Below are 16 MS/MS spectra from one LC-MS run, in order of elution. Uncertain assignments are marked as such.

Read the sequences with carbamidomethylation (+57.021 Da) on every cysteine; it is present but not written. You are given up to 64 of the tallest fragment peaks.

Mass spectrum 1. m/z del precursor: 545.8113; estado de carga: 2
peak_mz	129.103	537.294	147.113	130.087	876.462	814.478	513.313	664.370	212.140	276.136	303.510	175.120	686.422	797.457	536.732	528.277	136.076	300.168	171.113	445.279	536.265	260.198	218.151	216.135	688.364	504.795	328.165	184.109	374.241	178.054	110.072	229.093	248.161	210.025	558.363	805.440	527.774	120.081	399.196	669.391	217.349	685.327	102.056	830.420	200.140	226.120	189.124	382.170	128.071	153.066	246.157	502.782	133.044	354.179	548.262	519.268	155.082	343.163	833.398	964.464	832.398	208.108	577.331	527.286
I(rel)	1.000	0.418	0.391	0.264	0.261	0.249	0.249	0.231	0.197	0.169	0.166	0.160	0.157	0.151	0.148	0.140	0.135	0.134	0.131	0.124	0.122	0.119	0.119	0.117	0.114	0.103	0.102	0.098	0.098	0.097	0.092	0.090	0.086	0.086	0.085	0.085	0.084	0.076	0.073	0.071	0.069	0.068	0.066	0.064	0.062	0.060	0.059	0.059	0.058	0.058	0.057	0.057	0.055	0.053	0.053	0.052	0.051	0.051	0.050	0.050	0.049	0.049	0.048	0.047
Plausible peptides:
#1 M(ox)KQQLANLK selected as M+1 (99%)
Identified fragments: y1-H2O = 129.103; y1-NH3 = 130.087; y1 = 147.113; b2-CH4SO = 212.140; y2 = 260.198; b2 = 276.136; y3 = 374.241; y4 = 445.279; precursor-CH4SO++ = 513.313; y5 = 558.363; y6-NH3 = 669.391; y6 = 686.422; y7-NH3 = 797.457; y7 = 814.478; b7 = 830.420

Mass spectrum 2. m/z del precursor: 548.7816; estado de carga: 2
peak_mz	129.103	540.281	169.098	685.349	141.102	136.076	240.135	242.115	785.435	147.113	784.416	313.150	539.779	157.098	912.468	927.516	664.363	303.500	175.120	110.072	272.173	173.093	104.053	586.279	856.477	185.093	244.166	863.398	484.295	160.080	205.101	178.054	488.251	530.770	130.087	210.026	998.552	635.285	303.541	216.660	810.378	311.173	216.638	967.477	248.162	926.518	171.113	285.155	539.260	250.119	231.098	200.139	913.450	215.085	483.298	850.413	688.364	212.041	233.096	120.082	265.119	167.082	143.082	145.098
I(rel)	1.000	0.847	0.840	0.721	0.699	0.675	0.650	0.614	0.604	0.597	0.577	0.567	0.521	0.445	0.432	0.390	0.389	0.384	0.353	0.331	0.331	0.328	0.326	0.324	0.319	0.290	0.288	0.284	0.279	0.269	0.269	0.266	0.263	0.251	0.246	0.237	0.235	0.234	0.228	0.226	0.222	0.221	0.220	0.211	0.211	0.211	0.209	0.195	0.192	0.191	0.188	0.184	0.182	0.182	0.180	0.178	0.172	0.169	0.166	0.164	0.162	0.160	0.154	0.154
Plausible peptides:
#1 (ac)-AAGAVVAACHK (80%)
Identified fragments: immonium H = 110.072; y1-H2O = 129.103; y1-NH3 = 130.087; y1 = 147.113; a2 = 157.098; b2-H2O = 167.082; b2 = 185.093; b3 = 242.115; a4 = 285.155; b4 = 313.150; precursor-H2O++ = 539.779; y5 = 586.279; y6 = 685.349; y7 = 784.416; y9 = 912.468

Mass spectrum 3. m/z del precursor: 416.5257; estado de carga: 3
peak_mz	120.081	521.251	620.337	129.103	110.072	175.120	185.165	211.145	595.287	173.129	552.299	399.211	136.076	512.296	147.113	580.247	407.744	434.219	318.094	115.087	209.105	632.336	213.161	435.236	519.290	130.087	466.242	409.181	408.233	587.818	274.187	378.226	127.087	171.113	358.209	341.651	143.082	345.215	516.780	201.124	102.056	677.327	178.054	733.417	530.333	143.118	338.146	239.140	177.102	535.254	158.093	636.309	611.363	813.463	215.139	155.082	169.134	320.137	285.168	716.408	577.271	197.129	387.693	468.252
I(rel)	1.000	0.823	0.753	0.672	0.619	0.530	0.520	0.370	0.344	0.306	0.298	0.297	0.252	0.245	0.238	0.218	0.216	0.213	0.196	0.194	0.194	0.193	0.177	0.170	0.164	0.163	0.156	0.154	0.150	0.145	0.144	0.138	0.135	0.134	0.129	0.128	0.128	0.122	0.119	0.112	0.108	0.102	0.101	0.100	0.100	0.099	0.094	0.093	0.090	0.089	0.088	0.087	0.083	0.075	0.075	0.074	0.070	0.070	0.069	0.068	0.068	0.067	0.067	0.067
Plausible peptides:
#1 HAQ(deam)ANGFSCVR (95%)
Identified fragments: immonium H = 110.072; immonium F = 120.081; y1-NH3 = 158.093; y1 = 175.120; b2 = 209.105; y2 = 274.187; b3-H2O = 320.137; b3 = 338.146; b4 = 409.181; y3 = 434.219; y4 = 521.251; b6 = 580.247

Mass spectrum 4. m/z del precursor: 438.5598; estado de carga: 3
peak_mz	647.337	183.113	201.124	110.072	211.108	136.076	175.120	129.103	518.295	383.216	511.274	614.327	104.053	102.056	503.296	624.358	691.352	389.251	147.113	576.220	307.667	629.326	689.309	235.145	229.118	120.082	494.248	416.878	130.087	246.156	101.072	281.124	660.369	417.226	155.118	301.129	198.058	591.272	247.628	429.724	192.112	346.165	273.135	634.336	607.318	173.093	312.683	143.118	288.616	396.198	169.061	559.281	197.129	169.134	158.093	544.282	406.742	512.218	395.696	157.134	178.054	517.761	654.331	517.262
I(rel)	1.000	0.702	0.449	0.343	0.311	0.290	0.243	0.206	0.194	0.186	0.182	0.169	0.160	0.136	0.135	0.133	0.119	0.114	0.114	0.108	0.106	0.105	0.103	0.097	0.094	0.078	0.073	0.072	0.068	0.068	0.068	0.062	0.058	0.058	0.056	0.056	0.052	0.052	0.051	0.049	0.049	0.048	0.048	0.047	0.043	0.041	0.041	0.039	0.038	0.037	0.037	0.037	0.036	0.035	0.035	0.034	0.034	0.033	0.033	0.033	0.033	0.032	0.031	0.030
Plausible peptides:
#1 HYM(ox)AGILQHAR selected as M+1 (99%)
Identified fragments: immonium Q = 101.072; immonium M = 104.053; immonium H = 110.072; immonium Y = 136.076; y1-NH3 = 158.093; y1 = 175.120; y3++ = 192.112; y2 = 246.156; y4-NH3++ = 247.628; a2 = 273.135; b5++ = 288.616; b2 = 301.129; y5++ = 312.683; y3 = 383.216; y4-NH3 = 494.248; y4 = 511.274; b5 = 576.220; y5 = 624.358; b6 = 689.309

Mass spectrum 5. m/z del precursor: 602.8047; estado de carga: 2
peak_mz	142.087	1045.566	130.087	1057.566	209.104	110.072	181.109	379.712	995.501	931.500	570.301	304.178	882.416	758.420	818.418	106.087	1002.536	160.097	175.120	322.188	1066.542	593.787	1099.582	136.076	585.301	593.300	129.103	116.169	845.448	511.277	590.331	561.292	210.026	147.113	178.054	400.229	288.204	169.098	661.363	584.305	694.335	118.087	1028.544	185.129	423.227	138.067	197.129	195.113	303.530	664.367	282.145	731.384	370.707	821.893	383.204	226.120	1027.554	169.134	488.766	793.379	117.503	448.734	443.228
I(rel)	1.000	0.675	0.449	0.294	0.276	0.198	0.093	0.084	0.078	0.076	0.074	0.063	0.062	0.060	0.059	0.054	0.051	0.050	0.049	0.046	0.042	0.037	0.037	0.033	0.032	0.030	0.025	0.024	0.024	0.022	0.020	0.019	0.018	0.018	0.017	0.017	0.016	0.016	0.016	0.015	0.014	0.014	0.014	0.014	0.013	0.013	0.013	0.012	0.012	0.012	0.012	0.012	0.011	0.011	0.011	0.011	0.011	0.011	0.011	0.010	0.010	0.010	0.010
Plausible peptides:
#1 HAISTFM(ox)PQR selected as M+1 (99%)
Identified fragments: immonium H = 110.072; y1 = 175.120; a2 = 181.109; b2 = 209.104; b3-H2O = 304.178; b3 = 322.188; y3-NH3 = 383.204; y3 = 400.229; precursor-CH4SO++ = 570.301; precursor-H2O++ = 593.300; precursor-NH3++ = 593.787; y5 = 694.335; y6-CH4SO = 731.384; y7-CH4SO = 818.418; y7 = 882.416; y8-CH4SO = 931.500; y8 = 995.501; y9-CH4SO = 1002.536; y9 = 1066.542

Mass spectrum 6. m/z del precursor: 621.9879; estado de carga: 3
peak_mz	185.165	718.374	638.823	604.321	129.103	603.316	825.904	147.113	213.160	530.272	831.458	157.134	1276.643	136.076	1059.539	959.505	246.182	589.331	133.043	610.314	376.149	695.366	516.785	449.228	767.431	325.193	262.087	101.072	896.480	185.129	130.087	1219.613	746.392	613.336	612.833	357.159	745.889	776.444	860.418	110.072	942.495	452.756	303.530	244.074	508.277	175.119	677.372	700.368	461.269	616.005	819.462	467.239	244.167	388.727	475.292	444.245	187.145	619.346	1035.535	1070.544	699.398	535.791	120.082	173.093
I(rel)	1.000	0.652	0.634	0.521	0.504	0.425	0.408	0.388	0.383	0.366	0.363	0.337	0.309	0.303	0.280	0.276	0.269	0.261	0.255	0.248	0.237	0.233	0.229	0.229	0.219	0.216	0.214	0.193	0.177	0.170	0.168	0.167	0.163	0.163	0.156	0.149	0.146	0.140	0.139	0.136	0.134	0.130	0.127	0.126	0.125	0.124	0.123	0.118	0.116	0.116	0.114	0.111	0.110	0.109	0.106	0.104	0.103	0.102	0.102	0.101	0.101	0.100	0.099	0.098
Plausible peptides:
#1 IVCTIGPSSESLENTKK selected as M+1 (90%)
Identified fragments: y1-H2O = 129.103; y1-NH3 = 130.087; immonium C(cam) = 133.043; y1 = 147.113; a2 = 185.165; b2 = 213.160; y11++ = 610.314; y5 = 619.346; y12++ = 638.823; y13++ = 695.366; y14++ = 745.889; y14++ 13C = 746.392; y7 = 819.462; y15++ = 825.904; y9 = 1035.535; y11 = 1219.613; y12 = 1276.643

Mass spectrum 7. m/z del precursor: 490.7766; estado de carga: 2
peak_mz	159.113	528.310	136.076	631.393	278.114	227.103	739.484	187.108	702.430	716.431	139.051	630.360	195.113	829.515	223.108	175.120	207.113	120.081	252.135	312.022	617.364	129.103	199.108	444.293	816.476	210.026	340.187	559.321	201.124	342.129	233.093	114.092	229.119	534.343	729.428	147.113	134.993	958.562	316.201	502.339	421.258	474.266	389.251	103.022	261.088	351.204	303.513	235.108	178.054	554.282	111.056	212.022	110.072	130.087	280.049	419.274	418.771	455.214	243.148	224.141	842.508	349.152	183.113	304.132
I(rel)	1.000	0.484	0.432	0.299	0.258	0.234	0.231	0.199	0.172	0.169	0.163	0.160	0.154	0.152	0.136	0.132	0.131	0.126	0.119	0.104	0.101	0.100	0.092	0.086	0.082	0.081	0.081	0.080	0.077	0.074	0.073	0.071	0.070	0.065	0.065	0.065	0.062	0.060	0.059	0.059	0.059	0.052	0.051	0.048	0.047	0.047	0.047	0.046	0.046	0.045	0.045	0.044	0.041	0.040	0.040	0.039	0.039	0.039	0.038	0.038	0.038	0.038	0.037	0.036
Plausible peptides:
#1 YNAPIVFR selected as M+1 (99%)
Identified fragments: immonium F = 120.081; immonium Y = 136.076; y1 = 175.120; b2-NH3 = 261.088; b2 = 278.114; y5++ = 316.201; b3 = 349.152; y3 = 421.258; y4 = 534.343; y5 = 631.393; y6 = 702.430; y7 = 816.476

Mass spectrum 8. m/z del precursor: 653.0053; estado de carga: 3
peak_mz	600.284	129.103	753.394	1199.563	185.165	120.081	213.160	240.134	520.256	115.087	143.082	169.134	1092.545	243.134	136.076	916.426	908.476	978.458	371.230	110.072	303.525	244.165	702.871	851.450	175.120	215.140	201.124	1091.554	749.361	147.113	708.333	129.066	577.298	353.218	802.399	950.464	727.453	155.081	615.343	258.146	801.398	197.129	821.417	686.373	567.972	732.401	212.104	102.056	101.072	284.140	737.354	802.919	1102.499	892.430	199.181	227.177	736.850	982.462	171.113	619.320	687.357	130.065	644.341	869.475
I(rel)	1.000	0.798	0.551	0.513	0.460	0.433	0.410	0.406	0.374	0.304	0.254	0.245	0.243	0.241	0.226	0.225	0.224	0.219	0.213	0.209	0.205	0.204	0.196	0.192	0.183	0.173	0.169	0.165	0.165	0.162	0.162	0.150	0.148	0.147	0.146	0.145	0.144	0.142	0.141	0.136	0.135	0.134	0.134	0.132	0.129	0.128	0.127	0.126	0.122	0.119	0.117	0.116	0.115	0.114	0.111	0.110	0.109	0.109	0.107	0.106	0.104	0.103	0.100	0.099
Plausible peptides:
#1 EKLISSVPWDDAGHFVR selected as M+1 (99%)
Identified fragments: a1 = 102.056; immonium H = 110.072; immonium F = 120.081; y1 = 175.120; b2-H2O = 240.134; b2 = 258.146; b3-H2O = 353.218; b3 = 371.230; y10++ = 600.284; y5 = 615.343; y6 = 686.373; y13++ = 736.850; y13++ 13C = 737.354; y7 = 801.398; y7 13C = 802.399; y8 = 916.426; y9 = 1102.499; y10 = 1199.563

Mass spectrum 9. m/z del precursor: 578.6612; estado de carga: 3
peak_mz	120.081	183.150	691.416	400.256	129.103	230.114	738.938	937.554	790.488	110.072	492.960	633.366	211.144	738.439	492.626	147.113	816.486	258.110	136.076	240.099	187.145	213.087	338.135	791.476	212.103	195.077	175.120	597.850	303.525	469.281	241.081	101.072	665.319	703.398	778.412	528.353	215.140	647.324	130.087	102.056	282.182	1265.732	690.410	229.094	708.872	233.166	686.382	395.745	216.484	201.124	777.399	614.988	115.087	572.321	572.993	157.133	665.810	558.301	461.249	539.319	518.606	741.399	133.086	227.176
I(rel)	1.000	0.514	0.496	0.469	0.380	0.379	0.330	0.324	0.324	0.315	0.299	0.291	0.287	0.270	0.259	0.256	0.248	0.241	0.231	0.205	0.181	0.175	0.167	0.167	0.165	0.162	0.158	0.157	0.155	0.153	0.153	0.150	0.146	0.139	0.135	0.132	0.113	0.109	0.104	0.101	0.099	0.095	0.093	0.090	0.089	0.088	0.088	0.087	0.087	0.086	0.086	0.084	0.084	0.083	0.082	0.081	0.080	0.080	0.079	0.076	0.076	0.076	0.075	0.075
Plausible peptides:
#1 QEPLAGSLFVYKPGVK selected as M+1 (99%)
Identified fragments: a1 = 101.072; immonium E = 102.056; immonium F = 120.081; y1-H2O = 129.103; y1-NH3 = 130.087; immonium Y = 136.076; y1 = 147.113; internal PL-CO = 183.150; internal SL = 201.124; internal PL = 211.144; a2 = 230.114; b2-H2O = 240.099; b2-NH3 = 241.081; b2 = 258.110; internal PLA = 282.182; b3-NH3 = 338.135; y7++ = 395.745; y4 = 400.256; y8++ = 469.281; y14+++ = 492.626; y14+++ 13C = 492.960; y5 = 528.353; internal PLAGSL = 539.319; precursor-H2O+++ = 572.321; y11++ = 597.850; y12++ = 633.366; y6 = 691.416; y14++ = 738.439; y14++ 13C = 738.938; b8-H2O = 778.412; y7 = 790.488; y8 = 937.554; y12 = 1265.732

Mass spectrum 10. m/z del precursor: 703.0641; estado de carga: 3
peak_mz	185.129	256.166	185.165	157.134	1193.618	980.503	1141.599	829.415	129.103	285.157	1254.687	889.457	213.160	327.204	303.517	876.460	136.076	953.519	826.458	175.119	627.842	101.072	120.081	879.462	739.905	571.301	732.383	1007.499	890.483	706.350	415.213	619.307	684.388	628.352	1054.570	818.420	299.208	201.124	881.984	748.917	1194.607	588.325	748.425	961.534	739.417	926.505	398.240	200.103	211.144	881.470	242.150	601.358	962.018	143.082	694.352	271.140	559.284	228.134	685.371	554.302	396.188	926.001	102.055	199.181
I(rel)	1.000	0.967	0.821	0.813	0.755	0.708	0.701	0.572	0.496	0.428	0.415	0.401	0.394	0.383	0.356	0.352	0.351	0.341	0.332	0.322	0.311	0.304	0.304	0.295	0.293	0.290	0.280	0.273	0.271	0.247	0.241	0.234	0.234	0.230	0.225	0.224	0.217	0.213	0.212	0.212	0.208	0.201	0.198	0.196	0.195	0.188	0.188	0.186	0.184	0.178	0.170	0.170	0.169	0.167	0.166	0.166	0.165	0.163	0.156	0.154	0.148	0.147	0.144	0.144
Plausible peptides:
#1 ALAAQGVQIISTGGTHALLER selected as M+1 (99%)
Identified fragments: immonium Q = 101.072; immonium E = 102.055; internal AA = 143.082; a2 = 157.134; y1 = 175.119; b2 = 185.129; internal AQ = 200.103; internal IS = 201.124; internal VQ = 228.134; internal QI = 242.150; b3 = 256.166; internal AAQ = 271.140; internal QGV = 285.157; a4 = 299.208; b4 = 327.204; internal GVQI = 398.240; y11++ = 571.301; y5 = 601.358; y12++ = 627.842; y13++ = 684.388; b8 = 739.417; y14-NH3++ = 739.905; y14++ = 748.425; y16++ = 826.458; y8-NH3 = 879.462; y17-H2O++ = 881.470; y17-NH3++ = 881.984; y17++ = 890.483; y18++ = 926.001; y18++ 13C = 926.505; y9 = 953.519; y19++ = 961.534; y10 = 1054.570; y11 = 1141.599; y12 = 1254.687

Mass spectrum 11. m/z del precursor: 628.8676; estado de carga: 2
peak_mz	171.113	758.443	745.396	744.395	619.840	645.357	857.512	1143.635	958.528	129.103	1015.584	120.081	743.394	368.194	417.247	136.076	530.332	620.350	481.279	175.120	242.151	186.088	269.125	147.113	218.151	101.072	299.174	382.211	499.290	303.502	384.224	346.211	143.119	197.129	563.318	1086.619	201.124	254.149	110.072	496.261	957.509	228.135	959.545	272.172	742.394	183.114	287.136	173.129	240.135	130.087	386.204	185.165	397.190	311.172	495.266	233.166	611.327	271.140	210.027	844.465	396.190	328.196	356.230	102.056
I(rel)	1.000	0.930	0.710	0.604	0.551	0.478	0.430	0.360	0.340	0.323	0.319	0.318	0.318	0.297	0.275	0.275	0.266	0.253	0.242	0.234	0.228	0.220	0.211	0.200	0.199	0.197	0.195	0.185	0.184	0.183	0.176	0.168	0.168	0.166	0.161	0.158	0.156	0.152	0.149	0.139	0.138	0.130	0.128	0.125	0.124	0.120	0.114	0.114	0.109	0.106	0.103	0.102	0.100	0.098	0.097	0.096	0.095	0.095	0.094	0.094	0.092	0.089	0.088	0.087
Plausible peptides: no confident match

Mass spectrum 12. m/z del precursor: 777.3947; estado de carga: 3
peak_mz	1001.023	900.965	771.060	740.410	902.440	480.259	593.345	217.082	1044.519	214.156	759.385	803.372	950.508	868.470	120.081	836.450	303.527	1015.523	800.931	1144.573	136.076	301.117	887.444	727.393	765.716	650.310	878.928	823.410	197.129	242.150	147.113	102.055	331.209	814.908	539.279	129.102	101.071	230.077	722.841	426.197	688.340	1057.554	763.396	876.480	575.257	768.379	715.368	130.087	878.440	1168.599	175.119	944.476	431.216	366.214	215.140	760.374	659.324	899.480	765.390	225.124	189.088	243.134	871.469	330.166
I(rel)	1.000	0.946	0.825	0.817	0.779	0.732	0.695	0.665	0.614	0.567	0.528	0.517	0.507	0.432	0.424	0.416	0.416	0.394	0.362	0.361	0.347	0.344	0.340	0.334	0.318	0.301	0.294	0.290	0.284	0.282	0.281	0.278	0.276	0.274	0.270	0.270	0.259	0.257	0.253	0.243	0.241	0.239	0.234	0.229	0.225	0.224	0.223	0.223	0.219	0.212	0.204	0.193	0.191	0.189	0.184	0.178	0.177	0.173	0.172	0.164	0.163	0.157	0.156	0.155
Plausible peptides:
#1 Q(deam)ISNLQQSISDAEQRGENALK (85%)
Identified fragments: immonium Q = 101.071; a1 = 102.055; y1-H2O = 129.102; y1-NH3 = 130.087; y1 = 147.113; a2 = 215.140; b2-H2O = 225.124; b2 = 243.134; internal GEN = 301.117; b3 = 330.166; b4-H2O = 426.197; b5-H2O = 539.279; y12-H2O++ = 650.310; y12++ = 659.324; y14++ = 759.385; y15-NH3++ = 814.908; y15++ = 823.410; y16-H2O++ = 878.440; b16++ = 878.928; y16++ = 887.444; y19++ = 1044.519

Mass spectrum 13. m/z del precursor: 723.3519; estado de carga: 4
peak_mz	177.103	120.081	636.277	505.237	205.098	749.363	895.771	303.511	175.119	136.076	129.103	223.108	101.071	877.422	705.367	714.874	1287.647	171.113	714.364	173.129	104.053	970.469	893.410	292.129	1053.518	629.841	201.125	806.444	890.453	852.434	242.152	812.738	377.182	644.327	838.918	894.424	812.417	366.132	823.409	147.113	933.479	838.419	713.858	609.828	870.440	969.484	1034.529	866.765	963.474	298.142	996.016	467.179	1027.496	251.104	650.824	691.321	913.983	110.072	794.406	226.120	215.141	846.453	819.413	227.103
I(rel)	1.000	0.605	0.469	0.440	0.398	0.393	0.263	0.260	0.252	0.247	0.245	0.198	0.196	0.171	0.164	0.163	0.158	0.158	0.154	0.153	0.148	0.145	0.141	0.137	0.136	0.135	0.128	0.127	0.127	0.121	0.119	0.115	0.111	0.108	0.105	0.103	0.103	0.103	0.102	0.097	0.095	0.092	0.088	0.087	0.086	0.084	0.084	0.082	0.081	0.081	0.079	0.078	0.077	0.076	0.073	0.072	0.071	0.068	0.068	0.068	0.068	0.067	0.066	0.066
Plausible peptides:
#1 GFSYDTIDGKDQFKPEALQLMQSDR selected as M+1 (99%)
Identified fragments: immonium Q = 101.071; immonium M = 104.053; immonium F = 120.081; immonium Y = 136.076; y1 = 175.119; a2 = 177.103; b2 = 205.098; internal TI = 215.141; internal SY-CO = 223.108; internal PE = 227.103; internal LQ = 242.152; internal SY = 251.104; b3 = 292.129; internal PEA = 298.142; internal SYD = 366.132; y3 = 377.182; internal SYDT = 467.179; y4 = 505.237; y5 = 636.277; y11++ = 644.327; y6 = 749.363; y21+++ = 812.417; b22+++ = 838.419; y22+++ = 866.765; y7 = 877.422; y15-H2O++ = 894.424; y23+++ = 895.771; y17++ = 996.016; y18++ = 1053.518; y11 = 1287.647

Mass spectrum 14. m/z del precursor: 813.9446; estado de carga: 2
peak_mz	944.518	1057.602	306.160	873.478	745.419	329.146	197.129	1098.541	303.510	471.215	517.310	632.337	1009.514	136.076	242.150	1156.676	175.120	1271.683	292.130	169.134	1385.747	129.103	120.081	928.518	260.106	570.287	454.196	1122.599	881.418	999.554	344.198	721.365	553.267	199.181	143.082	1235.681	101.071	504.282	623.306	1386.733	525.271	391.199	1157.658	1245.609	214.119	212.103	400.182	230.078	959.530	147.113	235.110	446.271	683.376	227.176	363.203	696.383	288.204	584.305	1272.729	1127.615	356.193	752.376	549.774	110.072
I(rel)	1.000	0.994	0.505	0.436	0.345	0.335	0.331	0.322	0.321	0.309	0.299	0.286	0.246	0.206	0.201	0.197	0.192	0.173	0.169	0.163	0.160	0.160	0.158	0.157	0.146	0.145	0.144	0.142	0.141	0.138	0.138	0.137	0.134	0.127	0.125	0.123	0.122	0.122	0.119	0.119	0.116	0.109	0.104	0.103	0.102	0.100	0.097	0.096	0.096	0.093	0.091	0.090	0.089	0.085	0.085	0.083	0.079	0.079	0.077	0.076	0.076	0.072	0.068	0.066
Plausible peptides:
#1 AYGVLIKEFALDMR selected as M+1 (99%)
Identified fragments: immonium F = 120.081; immonium Y = 136.076; y1 = 175.120; b2 = 235.110; b3 = 292.130; y2 = 306.160; a4 = 363.203; b4 = 391.199; b5 = 504.282; y12++ = 696.383; y6 = 752.376; y7 = 881.418; y8 = 1009.514; y9 = 1122.599; y10 = 1235.681

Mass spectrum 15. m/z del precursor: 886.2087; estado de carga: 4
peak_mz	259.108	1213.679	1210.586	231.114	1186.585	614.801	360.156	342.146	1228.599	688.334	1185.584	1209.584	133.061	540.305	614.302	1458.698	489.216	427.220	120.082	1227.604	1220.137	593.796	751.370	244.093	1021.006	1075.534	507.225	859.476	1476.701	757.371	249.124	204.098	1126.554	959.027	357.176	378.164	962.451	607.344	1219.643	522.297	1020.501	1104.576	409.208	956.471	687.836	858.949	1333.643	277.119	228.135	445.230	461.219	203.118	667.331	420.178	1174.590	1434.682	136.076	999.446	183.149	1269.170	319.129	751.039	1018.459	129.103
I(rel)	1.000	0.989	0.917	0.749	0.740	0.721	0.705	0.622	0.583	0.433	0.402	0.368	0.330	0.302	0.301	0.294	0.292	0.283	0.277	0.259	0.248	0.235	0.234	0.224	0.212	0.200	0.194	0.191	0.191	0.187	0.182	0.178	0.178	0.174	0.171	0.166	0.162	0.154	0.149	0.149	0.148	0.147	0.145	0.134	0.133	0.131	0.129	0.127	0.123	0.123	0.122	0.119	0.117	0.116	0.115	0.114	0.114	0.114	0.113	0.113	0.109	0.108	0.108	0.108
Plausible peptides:
#1 NEITQM(ox)TAVVTEYQSIFTGAVKNPEKLLDER selected as M+1 (50%)
Identified fragments: immonium F = 120.082; immonium Y = 136.076; b2 = 244.093; b3 = 357.176; y17++ = 959.027; y19++ = 1104.576; b11-H2O = 1186.585; y21++ = 1219.643; y21++ 13C = 1220.137; y22++ = 1269.170; b12 = 1333.643

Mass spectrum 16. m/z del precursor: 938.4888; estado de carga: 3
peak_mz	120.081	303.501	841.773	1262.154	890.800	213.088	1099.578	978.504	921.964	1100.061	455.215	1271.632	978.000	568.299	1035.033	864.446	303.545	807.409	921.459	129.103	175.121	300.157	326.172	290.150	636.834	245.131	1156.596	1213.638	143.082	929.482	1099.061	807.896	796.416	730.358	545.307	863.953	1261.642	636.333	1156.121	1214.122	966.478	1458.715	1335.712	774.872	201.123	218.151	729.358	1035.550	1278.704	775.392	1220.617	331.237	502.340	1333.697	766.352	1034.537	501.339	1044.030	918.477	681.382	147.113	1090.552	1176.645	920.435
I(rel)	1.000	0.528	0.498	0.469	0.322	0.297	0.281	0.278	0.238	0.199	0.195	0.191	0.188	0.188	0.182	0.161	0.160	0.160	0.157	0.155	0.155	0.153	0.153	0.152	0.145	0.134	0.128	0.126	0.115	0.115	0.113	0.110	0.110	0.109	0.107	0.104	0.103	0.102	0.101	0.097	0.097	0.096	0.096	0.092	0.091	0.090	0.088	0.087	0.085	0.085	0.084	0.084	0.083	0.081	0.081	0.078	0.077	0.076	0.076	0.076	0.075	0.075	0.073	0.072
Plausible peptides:
#1 AAFPDIELIDLGVGEPDEKADDGIIAK selected as M+2 (99%)
Identified fragments: immonium F = 120.081; y1-H2O = 129.103; b2 = 143.082; y1 = 147.113; y2-NH3 = 201.123; y2 = 218.151; b3 = 290.150; internal PDI = 326.172; y3 = 331.237; internal PDIE = 455.215; y5 = 501.339; y5 13C = 502.340; internal PDIEL = 568.299; y12++ = 636.333; y12++ 13C = 636.834; internal PDIELI = 681.382; y14++ = 729.358; y16++ = 807.409; y17++ = 863.953; y18++ = 921.459; y18++ 13C = 921.964; y19++ = 978.000; y19++ 13C = 978.504; y20++ = 1034.537; y20++ 13C = 1035.033; y21-NH3++ = 1090.552; y21++ = 1099.061; y11-H2O = 1156.596; y24++ = 1261.642; y24++ 13C = 1262.154; y12 = 1271.632

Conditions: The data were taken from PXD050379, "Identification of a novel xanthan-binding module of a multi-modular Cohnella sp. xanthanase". Source species: Cohnella sp. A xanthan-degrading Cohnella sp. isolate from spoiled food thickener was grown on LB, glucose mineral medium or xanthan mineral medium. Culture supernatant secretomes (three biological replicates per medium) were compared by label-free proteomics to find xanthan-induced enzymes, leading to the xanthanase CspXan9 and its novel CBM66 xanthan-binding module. Recorded for this sample: strain: 56 VKM B-36720; genome: JAZDQE000000000; material: culture supernatant (secretome); extract: in-gel tryptic digest. Protein digestion was performed with trypsin. Mass spectrometer Q Exactive HF, fragmentation HCD.